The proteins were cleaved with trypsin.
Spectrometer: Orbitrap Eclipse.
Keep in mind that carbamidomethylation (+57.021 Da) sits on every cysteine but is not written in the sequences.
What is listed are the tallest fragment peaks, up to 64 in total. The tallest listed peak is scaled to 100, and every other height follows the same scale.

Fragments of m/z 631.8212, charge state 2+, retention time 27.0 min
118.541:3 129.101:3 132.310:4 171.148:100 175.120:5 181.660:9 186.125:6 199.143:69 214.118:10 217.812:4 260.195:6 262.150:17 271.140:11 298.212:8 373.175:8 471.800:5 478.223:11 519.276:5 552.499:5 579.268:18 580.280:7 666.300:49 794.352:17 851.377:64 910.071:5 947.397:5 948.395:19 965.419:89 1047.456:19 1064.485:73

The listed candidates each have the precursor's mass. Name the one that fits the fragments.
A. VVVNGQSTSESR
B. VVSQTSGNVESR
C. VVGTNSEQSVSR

A = VVVNGQSTSESR.

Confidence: confident
Ion assignments:
175.120 → y1
262.150 → y2
478.223 → y4
579.268 → y5
666.300 → y6
794.352 → y7
851.377 → y8
965.419 → y9
1064.485 → y10
199.143 → b2
298.212 → b3
373.175 → y3-H2O
947.397 → y9-H2O
948.395 → y9-NH3
1047.456 → y10-NH3
171.148 → a2
214.118 → internal VN
271.140 → internal VNG